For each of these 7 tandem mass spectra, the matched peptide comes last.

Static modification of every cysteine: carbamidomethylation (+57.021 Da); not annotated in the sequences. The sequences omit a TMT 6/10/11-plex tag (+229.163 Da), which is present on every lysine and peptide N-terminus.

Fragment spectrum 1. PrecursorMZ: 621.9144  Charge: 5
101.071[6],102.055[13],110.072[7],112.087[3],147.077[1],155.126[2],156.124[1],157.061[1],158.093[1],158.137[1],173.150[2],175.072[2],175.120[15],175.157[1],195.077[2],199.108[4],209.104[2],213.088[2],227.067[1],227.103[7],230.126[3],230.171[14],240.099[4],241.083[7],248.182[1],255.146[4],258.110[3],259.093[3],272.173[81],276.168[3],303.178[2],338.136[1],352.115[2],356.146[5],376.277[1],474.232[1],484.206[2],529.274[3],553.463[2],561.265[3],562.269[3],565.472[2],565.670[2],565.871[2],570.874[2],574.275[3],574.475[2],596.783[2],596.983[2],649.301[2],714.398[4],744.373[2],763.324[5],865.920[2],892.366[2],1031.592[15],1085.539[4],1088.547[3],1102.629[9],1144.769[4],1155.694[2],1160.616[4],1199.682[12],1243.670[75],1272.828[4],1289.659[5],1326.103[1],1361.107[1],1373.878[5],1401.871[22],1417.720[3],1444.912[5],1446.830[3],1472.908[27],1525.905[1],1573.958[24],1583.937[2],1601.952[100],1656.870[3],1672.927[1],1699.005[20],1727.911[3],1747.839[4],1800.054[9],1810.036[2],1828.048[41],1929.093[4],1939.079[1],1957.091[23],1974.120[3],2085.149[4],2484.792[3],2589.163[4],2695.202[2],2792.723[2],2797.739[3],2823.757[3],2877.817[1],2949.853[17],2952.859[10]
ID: KAKEQEAEPEEQEEDSSSDPR (firm)
Modifications: only the fixed ones | Chemical formula: C120[13C]12H212N31[15N]3O51 | Explained intensity: 65% | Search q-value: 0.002 | Source protein: Microfibrillar-associated protein 1 (MFAP1, P55081) | Protein's organism: Homo sapiens | Residues the ladder does not order: K1-E4, D15-S16, S18-D19
Identified fragments:
* 101.071 = imm. Q
* 102.055 = imm. E
* 112.087 = imm. R-NH3
* 147.077 = internal-SS-CO
* 157.061 = internal-SS-H2O
* 158.093 = y1-NH3
* 175.072 = internal-SS
* 175.120 = y1
* 199.108 = internal-EP-CO
* 213.088 = internal-DP
* 227.103 = internal-EP
* 230.171 = intact tag
* 240.099 = internal-EQ-H2O
* 241.083 = internal-EE-H2O
* 255.146 = y2-NH3
* 258.110 = internal-EQ
* 259.093 = internal-EE
* 272.173 = y2
* 338.136 = internal-EPE-H2O
* 356.146 = internal-EPE
* 474.232 = y4
* 484.206 = internal-PEEQ
* 561.265 = y5
* 763.324 = y7
* 892.366 = y8
* 1144.769 = b4
* 1272.828 = b5
* 1373.878 = a6
* 1401.871 = b6
* 1444.912 = a7
* 1472.908 = b7
* 1573.958 = a8
* 1583.937 = b8-H2O
* 1601.952 = b8
* 1699.005 = b9
* 1800.054 = a10
* 1810.036 = b10-H2O
* 1828.048 = b10
* 1929.093 = a11
* 1939.079 = b11-H2O
* 1957.091 = b11
* 2085.149 = b12

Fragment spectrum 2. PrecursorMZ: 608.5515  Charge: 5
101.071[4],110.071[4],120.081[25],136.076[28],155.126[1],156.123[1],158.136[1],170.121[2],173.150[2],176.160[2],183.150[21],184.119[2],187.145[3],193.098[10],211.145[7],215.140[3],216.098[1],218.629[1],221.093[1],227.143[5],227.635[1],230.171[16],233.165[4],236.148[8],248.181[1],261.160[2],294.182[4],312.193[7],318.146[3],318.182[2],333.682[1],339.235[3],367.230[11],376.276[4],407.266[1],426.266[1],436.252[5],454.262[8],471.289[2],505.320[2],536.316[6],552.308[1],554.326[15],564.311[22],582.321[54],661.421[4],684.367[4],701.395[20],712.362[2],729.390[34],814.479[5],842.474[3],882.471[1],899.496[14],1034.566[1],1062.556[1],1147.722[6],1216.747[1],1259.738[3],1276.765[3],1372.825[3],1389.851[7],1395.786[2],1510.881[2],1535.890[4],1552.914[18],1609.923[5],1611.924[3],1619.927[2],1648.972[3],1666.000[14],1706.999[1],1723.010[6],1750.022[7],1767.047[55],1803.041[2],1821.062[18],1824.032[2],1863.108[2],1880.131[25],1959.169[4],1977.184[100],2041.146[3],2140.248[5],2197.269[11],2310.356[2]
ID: HSQFIGYPITLYLEKEREK (good); HSQFLGYPITLYLEKEREK (speculative)
Modifications: only the fixed ones | Chemical formula: C133[13C]12H227N30[15N]3O37 | Explained intensity: 87% | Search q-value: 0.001 | Residues the ladder does not order: K15-E16
Identified fragments (first sequence):
* 101.071 = imm. Q
* 110.071 = imm. H
* 120.081 = imm. F
* 136.076 = imm. Y
* 183.150 = internal-PI-CO
* 184.119 = b1++
* 187.145 = internal-IT-CO
* 193.098 = internal-GY-CO
* 211.145 = internal-PI
* 215.140 = internal-IT
* 216.098 = internal-SQ
* 218.629 = b2-H2O++
* 221.093 = internal-GY
* 227.635 = b2++
* 230.171 = intact tag
* 233.165 = internal-FI-CO
* 261.160 = internal-FI
* 294.182 = internal-PIT-H2O
* 312.193 = internal-PIT
* 318.146 = internal-GYP
* 318.182 = internal-FIG
* 339.235 = a1
* 367.230 = b1
* 376.276 = y1
* 436.252 = b2-H2O
* 454.262 = b2
* 505.320 = y2
* 554.326 = a3
* 564.311 = b3-H2O
* 582.321 = b3
* 661.421 = y3
* 701.395 = a4
* 712.362 = b4-NH3
* 729.390 = b4
* 814.479 = a5
* 842.474 = b5
* 882.471 = b6-NH3
* 899.496 = b6
* 1034.566 = a7
* 1062.556 = b7
* 1147.722 = y5
* 1259.738 = y6-NH3
* 1276.765 = y6
* 1372.825 = y7-NH3
* 1389.851 = y7
* 1535.890 = y8-NH3
* 1552.914 = y8
* 1648.972 = y9-NH3
* 1666.000 = y9
* 1750.022 = y10-NH3
* 1767.047 = y10
* 1863.108 = y11-NH3
* 1880.131 = y11
* 1959.169 = y12-H2O
* 1977.184 = y12
* 2140.248 = y13
* 2197.269 = y14
* 2310.356 = y15

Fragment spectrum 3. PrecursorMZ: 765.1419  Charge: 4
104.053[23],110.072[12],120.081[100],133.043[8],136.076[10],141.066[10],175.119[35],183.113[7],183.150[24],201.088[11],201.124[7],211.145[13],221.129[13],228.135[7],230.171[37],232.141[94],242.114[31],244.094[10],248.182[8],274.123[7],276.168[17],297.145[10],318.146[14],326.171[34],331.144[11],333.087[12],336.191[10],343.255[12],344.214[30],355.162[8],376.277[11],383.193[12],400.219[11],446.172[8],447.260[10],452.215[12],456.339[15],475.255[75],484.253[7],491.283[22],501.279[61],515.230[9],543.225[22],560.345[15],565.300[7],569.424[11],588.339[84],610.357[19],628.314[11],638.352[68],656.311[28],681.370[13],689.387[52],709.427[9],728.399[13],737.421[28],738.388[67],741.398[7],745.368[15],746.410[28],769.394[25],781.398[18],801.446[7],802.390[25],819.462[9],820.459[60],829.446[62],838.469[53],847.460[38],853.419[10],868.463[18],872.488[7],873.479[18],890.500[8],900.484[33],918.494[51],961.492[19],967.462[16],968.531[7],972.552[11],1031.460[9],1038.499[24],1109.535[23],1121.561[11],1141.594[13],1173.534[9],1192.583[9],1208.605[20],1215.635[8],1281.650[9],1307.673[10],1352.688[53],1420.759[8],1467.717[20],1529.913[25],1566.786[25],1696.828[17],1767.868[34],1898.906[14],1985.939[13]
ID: NMITGTAPLDGCILVVAANDGPM(ox)PQTR (firm)
Modifications: oxidation on M23 | Chemical formula: C126[13C]4H218N35[15N]O42S3 | Explained intensity: 48% | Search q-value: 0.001 | Source protein: Elongation factor Tu, mitochondrial (TUFM, P49411) | Protein's organism: Homo sapiens | Residues the ladder does not order: P8-V16, N19-D20, P22-M23, P24-Q25
Identified fragments:
* 104.053 = imm. M
* 133.043 = imm. C(cam)
* 175.119 = y1
* 230.171 = intact tag
* 276.168 = y2
* 326.171 = internal-PLD
* 331.144 = internal-GCI
* 333.087 = internal-DGC
* 344.214 = b1
* 383.193 = internal-PLDG
* 446.172 = internal-LDGC
* 447.260 = a2
* 475.255 = b2
* 484.253 = y4-NH3
* 501.279 = y4
* 543.225 = internal-PLDGC
* 560.345 = a3
* 588.339 = b3
* 656.311 = internal-PLDGCI
* 681.370 = y6-CH4SO
* 689.387 = b4
* 728.399 = b5-H2O
* 738.388 = y7-CH4SO
* 745.368 = y6
* 746.410 = b5
* 802.390 = y7
* 819.462 = a6
* 829.446 = b6-H2O
* 847.460 = b6
* 853.419 = y8-CH4SO
* 890.500 = a7
* 900.484 = b7-H2O
* 918.494 = b7
* 967.462 = y9-CH4SO
* 1031.460 = y9
* 1038.499 = y10-CH4SO
* 1109.535 = y11-CH4SO
* 1173.534 = y11
* 1208.605 = y12-CH4SO
* 1307.673 = y13-CH4SO
* 1420.759 = y14-CH4SO

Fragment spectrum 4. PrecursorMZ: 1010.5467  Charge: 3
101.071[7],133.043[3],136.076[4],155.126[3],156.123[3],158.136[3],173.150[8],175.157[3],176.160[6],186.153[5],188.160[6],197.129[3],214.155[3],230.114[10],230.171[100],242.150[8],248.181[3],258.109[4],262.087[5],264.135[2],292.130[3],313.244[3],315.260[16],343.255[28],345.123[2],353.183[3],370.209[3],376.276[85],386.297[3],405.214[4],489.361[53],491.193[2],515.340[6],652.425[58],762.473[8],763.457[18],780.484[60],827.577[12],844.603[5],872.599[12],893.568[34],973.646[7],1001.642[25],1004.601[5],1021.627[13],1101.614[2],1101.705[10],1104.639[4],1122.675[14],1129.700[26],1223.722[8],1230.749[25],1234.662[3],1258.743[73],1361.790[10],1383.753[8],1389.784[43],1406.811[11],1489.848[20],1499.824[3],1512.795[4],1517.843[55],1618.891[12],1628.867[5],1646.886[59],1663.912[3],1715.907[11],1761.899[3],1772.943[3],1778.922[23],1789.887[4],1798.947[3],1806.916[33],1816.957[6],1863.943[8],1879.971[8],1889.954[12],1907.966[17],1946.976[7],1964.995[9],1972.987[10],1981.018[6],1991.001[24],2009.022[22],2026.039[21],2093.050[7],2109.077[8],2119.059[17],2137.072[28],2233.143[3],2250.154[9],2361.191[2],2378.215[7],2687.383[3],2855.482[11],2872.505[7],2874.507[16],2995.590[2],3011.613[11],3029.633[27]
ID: LATKEQEMQECTTQIQYLK (firm)
Modifications: only the fixed ones | Chemical formula: C123[13C]12H224N29[15N]3O41S2 | Explained intensity: 85% | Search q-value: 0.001 | Source protein: Pre-mRNA-splicing regulator WTAP (WTAP, Q15007) | Protein's organism: Homo sapiens | Residues the ladder does not order: A2-T3
Identified fragments:
* 101.071 = imm. Q
* 133.043 = imm. C(cam)
* 136.076 = imm. Y
* 214.155 = internal-QI-CO
* 230.114 = internal-TQ
* 230.171 = intact tag
* 242.150 = internal-QI
* 258.109 = internal-EQ
* 262.087 = internal-CT
* 264.135 = internal-QY-CO
* 292.130 = internal-QY
* 315.260 = a1
* 343.255 = b1
* 370.209 = internal-QIQ
* 376.276 = y1
* 386.297 = a2
* 405.214 = internal-IQY
* 489.361 = y2
* 491.193 = internal-CTTQ
* 515.340 = b3
* 652.425 = y3
* 762.473 = y4-H2O
* 763.457 = y4-NH3
* 780.484 = y4
* 844.603 = a4
* 872.599 = b4
* 893.568 = y5
* 973.646 = a5
* 1001.642 = b5
* 1004.601 = y6-NH3
* 1021.627 = y6
* 1101.705 = a6
* 1122.675 = y7
* 1129.700 = b6
* 1223.722 = y8
* 1230.749 = a7
* 1258.743 = b7
* 1361.790 = a8
* 1383.753 = y9
* 1389.784 = b8
* 1489.848 = a9
* 1499.824 = b9-H2O
* 1512.795 = y10
* 1517.843 = b9
* 1618.891 = a10
* 1628.867 = b10-H2O
* 1646.886 = b10
* 1778.922 = a11
* 1789.887 = b11-NH3
* 1806.916 = b11
* 1879.971 = a12
* 1889.954 = b12-H2O
* 1907.966 = b12
* 1981.018 = a13
* 1991.001 = b13-H2O
* 2009.022 = b13
* 2109.077 = a14
* 2119.059 = b14-H2O
* 2137.072 = b14
* 2233.143 = b15-NH3
* 2250.154 = b15
* 2361.191 = b16-NH3
* 2378.215 = b16
* 2687.383 = y18
* 3029.633 = p

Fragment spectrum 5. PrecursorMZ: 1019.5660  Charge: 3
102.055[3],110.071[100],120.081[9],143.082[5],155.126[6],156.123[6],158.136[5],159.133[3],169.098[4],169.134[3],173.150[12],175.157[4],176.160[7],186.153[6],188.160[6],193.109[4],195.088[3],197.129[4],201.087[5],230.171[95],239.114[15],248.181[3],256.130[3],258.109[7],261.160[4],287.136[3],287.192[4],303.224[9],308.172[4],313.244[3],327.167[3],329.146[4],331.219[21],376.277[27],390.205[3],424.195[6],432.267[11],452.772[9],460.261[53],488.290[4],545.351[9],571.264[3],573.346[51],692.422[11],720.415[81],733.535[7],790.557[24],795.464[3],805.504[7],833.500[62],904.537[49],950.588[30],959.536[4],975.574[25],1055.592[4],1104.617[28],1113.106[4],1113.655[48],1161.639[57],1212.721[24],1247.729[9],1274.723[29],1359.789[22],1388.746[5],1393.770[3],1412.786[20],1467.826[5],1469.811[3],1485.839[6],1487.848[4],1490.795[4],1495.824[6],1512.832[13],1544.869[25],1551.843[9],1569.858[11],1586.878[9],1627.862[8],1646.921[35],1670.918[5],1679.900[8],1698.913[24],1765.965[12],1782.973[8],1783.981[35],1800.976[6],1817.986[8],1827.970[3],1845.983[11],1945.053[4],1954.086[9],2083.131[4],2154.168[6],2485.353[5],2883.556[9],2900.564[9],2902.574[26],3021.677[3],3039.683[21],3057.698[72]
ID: TELFIAAEGIHTGQFVYCGKK (firm)
Modifications: only the fixed ones | Chemical formula: C132[13C]12H225N30[15N]3O37S | Explained intensity: 68% | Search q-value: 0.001 | Source protein: Large ribosomal subunit protein uL2 (RPL8, P62917) | Protein's organism: Homo sapiens | Residues the ladder does not order: H11-T12
Identified fragments:
* 102.055 = imm. E
* 110.071 = imm. H
* 120.081 = imm. F
* 143.082 = internal-AA
* 201.087 = internal-AE
* 230.171 = intact tag
* 239.114 = internal-HT
* 258.109 = internal-AEG
* 261.160 = internal-LF
* 287.136 = internal-TGQ
* 303.224 = a1
* 308.172 = internal-GIH
* 329.146 = internal-AAEG
* 331.219 = b1
* 376.277 = y1
* 390.205 = internal-ELF
* 424.195 = internal-HTGQ
* 432.267 = a2
* 460.261 = b2
* 545.351 = a3
* 573.346 = b3
* 692.422 = a4
* 720.415 = b4
* 733.535 = y2
* 790.557 = y3
* 805.504 = a5
* 833.500 = b5
* 904.537 = b6
* 950.588 = y4
* 975.574 = b7
* 1104.617 = b8
* 1113.655 = y5
* 1161.639 = b9
* 1212.721 = y6
* 1274.723 = b10
* 1359.789 = y7
* 1393.770 = b11-H2O
* 1487.848 = y8
* 1512.832 = b12
* 1544.869 = y9
* 1551.843 = b13-H2O
* 1569.858 = b13
* 1679.900 = b14-H2O
* 1765.965 = y11-NH3
* 1782.973 = y11

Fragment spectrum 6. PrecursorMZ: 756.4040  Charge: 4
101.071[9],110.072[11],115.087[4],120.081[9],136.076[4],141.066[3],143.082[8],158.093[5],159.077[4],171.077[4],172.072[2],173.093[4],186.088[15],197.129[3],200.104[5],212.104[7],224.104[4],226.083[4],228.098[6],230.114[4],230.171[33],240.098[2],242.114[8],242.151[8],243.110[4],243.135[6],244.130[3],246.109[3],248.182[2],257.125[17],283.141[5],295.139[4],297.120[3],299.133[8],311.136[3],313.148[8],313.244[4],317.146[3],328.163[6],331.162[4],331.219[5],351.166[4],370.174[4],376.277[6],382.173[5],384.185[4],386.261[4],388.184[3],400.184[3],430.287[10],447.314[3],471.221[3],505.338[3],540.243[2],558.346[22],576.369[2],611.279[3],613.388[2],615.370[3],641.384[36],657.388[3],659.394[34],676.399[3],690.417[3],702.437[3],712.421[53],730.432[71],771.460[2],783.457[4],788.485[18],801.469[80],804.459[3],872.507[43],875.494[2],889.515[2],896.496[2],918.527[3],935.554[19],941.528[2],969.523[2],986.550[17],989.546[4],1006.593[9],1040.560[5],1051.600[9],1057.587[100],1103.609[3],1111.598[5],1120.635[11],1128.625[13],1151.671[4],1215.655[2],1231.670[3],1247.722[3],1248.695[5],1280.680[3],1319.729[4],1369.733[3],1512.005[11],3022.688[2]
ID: TVQTAAANAASTAASSAAQNAFKGNQI (firm)
Modifications: only the fixed ones | Chemical formula: C122[13C]8H214N36[15N]2O44 | Explained intensity: 81% | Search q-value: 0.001 | Source protein: Secretory carrier-associated membrane protein 1 (SCAMP1, O15126) | Protein's organism: Homo sapiens | Residues the ladder does not order: T12-A17, K23-I27
Identified fragments:
* 101.071 = imm. Q
* 115.087 = internal-AA-CO
* 120.081 = imm. F
* 141.066 = internal-AS-H2O
* 143.082 = internal-AA
* 158.093 = internal-AN-CO
* 159.077 = internal-AS
* 172.072 = internal-GN
* 173.093 = internal-TA
* 186.088 = internal-AN
* 200.104 = internal-AQ
* 212.104 = internal-QT-H2O
* 228.098 = internal-ASS-H2O
* 230.114 = internal-QT
* 230.171 = intact tag
* 242.151 = y2-H2O
* 243.110 = internal-QN
* 243.135 = y2-NH3
* 244.130 = internal-TAA
* 246.109 = internal-ASS
* 257.125 = internal-AAN
* 317.146 = internal-AASS
* 328.163 = internal-AAAN
* 331.162 = internal-AAST
* 331.219 = b1
* 430.287 = b2
* 505.338 = internal-FK
* 558.346 = b3
* 576.369 = internal-AFK
* 641.384 = b4-H2O
* 657.388 = internal-KGNQ
* 659.394 = b4
* 676.399 = internal-FKGN
* 690.417 = internal-NAFK
* 702.437 = a5
* 712.421 = b5-H2O
* 730.432 = b5
* 771.460 = y5-NH3
* 783.457 = b6-H2O
* 788.485 = y5
* 801.469 = b6
* 872.507 = b7
* 918.527 = y6-NH3
* 935.554 = y6
* 969.523 = b8-NH3
* 986.550 = b8
* 1006.593 = y7
* 1040.560 = b9-NH3
* 1057.587 = b9
* 1103.609 = y8-NH3
* 1111.598 = b10-NH3
* 1120.635 = y8
* 1128.625 = b10
* 1215.655 = b11
* 1231.670 = y9-NH3
* 1248.695 = y9
* 1319.729 = y10
* 1369.733 = b13-H2O

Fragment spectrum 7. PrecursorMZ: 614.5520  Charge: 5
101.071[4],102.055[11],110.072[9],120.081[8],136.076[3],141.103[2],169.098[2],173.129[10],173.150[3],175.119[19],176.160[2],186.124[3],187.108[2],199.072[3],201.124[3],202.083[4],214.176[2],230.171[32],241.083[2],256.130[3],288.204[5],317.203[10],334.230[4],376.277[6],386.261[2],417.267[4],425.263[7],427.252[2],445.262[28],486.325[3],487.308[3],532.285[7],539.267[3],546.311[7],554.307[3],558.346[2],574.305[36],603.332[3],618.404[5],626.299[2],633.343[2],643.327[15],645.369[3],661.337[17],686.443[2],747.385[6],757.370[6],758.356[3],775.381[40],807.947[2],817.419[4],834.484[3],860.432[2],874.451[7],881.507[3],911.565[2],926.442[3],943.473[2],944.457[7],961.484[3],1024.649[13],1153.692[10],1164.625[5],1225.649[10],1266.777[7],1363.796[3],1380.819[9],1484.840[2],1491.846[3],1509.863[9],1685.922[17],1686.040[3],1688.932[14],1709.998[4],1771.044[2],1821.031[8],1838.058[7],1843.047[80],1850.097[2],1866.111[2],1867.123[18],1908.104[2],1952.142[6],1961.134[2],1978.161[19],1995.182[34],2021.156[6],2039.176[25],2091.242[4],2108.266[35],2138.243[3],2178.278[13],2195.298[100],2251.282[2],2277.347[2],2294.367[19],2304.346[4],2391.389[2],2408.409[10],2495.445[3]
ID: SQESNVSIQKENLELKEHIR (firm)
Modifications: only the fixed ones | Chemical formula: C124[13C]12H229N34[15N]3O42 | Explained intensity: 70% | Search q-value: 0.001 | Source protein: Thyroid receptor-interacting protein 11 (TRIP11, Q15643) | Protein's organism: Homo sapiens | Residues the ladder does not order: none
Identified fragments:
* 101.071 = imm. Q
* 102.055 = imm. E
* 110.072 = imm. H
* 169.098 = internal-VS-H2O
* 173.129 = internal-SI-CO
* 175.119 = y1
* 187.108 = internal-VS
* 201.124 = internal-SI
* 202.083 = internal-SN
* 230.171 = intact tag
* 288.204 = y2
* 317.203 = b1
* 417.267 = a2
* 425.263 = y3
* 427.252 = b2-H2O
* 445.262 = b2
* 486.325 = internal-QK
* 487.308 = internal-KE
* 546.311 = a3
* 554.307 = y4
* 574.305 = b3
* 633.343 = a4
* 643.327 = b4-H2O
* 661.337 = b4
* 686.443 = internal-SIQK
* 747.385 = a5
* 757.370 = b5-H2O
* 758.356 = b5-NH3
* 775.381 = b5
* 874.451 = b6
* 911.565 = y5
* 943.473 = b7-H2O
* 944.457 = b7-NH3
* 961.484 = b7
* 1024.649 = y6
* 1153.692 = y7
* 1266.777 = y8
* 1363.796 = y9-NH3
* 1380.819 = y9
* 1491.846 = y10-H2O
* 1509.863 = y10
* 1688.932 = b11
* 1850.097 = y11-NH3
* 1867.123 = y11
* 1978.161 = y12-NH3
* 1995.182 = y12
* 2091.242 = y13-NH3
* 2108.266 = y13
* 2178.278 = y14-NH3
* 2195.298 = y14
* 2277.347 = y15-NH3
* 2294.367 = y15
* 2391.389 = y16-NH3
* 2408.409 = y16
* 2495.445 = y17

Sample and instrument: The sample analysed here came from Homo sapiens. Protease for the digest: trypsin. Mass spectrometer: Q Exactive HF-X. Fragment peaks have been charge-reduced to 1+ wherever their charge could be determined.